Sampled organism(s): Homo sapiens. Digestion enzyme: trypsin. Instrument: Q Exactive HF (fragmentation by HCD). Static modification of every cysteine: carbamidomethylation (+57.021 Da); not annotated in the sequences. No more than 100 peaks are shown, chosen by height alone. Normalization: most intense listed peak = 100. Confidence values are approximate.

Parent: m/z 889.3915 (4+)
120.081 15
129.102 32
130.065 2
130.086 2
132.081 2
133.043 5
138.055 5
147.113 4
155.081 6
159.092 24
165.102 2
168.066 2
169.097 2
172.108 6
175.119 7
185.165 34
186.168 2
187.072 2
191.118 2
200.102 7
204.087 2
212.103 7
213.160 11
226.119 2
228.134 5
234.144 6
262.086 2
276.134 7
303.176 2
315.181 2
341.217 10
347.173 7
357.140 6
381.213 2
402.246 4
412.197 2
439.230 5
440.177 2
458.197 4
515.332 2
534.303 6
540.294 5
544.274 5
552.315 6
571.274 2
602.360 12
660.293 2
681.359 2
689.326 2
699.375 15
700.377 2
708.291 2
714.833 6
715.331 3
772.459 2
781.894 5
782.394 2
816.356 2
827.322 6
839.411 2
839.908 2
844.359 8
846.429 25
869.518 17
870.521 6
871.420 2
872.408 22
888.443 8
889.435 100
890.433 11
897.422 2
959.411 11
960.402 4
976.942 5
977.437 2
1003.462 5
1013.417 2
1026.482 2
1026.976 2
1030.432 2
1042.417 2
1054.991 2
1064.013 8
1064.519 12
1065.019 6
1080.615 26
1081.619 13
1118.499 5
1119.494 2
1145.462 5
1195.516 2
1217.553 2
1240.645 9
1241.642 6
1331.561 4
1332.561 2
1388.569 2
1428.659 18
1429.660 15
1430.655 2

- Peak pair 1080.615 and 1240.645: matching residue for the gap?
  The step is 160.030; cysteine (C) with carbamidomethylation has residue mass 160.031 and matches it.

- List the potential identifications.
  * QCRPNGMWDGETAVCDN[Deamidated]GAGHCPNPGISLGAVR (98%)

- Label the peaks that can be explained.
  133.043 immonium C(cam), 159.092 immonium W, 175.119 y1, 228.134 int. GAV, 341.217 int. LGAV, 402.246 y4, 515.332 y5, 602.360 y6, 772.459 y8, 781.894 y16 2+, 782.394 y16 2+ isotope, 816.356 a7, 827.322 b7-NH3, 839.411 y17 2+, 839.908 y17 2+ isotope, 844.359 b7, 869.518 y9, 870.521 y9 isotope, 976.942 y19 2+, 977.437 y19 2+ isotope, 1013.417 b8-NH3, 1026.482 y20 2+, 1026.976 y20 2+ isotope, 1030.432 b8, 1080.615 y11, 1081.619 y11 isotope, 1145.462 b9, 1240.645 y12, 1241.642 y12 isotope